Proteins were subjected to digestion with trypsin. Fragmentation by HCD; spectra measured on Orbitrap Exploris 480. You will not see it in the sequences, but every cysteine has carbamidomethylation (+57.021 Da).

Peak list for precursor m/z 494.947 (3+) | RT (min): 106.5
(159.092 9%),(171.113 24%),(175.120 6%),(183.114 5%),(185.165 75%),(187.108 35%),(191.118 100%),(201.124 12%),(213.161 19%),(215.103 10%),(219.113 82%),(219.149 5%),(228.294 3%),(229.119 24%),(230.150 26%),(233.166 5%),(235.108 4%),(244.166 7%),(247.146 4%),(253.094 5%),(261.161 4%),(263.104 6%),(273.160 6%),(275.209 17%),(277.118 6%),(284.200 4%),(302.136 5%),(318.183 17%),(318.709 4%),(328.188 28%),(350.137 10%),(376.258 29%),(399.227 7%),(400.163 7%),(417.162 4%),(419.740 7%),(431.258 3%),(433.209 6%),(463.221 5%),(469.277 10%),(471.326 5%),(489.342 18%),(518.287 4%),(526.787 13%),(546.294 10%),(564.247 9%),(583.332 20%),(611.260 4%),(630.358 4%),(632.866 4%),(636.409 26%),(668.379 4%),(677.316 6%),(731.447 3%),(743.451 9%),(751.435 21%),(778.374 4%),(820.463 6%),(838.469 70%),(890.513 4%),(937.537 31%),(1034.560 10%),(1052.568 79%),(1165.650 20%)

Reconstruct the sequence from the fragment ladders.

Precursor neutral mass is 1481.819 Da (m/z 494.947, charge state 3+).

y ladder (C-terminus first), start = water + proton (19.018):
y2 275.209: +256.191 = tentatively K + K
y3 376.258: +101.049 = T
y4 489.342: +113.084 = L/I
y5 636.409: +147.067 = F
y6 751.435: +115.026 = D
y7 838.469: +87.034 = S
y8 937.537: +99.068 = V
y9 1052.568: +115.031 = D
y10 1165.650: +113.082 = L/I
Gap from the last y ion to MH+: 317.18 = an unread stretch

Reading the b ions from the N-terminus, with a proton (1.007) as the start:
b2 219.113: +218.106 = a gap, perhaps A + F
b3 318.183: +99.070 = V
b5 546.294: +228.111 = a gap, perhaps D + L/I, or E + V, or M + P

Together the steps give [218.106 Da]VLDVSDFLT[256.191 Da], with each open stretch written as its mass. Read L as L or I.

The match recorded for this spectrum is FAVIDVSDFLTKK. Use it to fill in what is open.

218.106 Da is FA, whose residues add up to 218.106.
256.191 Da is KK, whose residues add up to 256.190.
Calculated mass 1481.813 Da; observed 1481.819 Da.

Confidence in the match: very strong, 99%
Fragment assignments: y2 = 275.21; y3 = 376.26; y4 = 489.34; y5 = 636.41; y5++ = 318.71; y6 = 751.44; y7 = 838.47; y7++ = 419.74; y8 = 937.54; y8++ = 469.28; y9 = 1052.57; y9++ = 526.79; y10 = 1165.65; y10++ = 583.33; y11++ = 632.87; y12++ = 668.38; b2 = 219.11; b3 = 318.18; b5 = 546.29; y4-H2O = 471.33; y7-H2O = 820.46; y9-H2O = 1034.56; a2 = 191.12; int AV = 171.11; int VI-CO = 185.17; int VS = 187.11; int ID-CO = 201.12; int VI = 213.16; int DV = 215.10; int ID = 229.12; int TK = 230.15; int FL-CO = 233.17; int DF-CO = 235.11; int FL = 261.16; int DF = 263.10; int AVI = 284.20; int DVS = 302.14; int VID = 328.19; int SDF = 350.14; int AVID = 399.23; int DVSD = 417.16; int SDFL = 463.22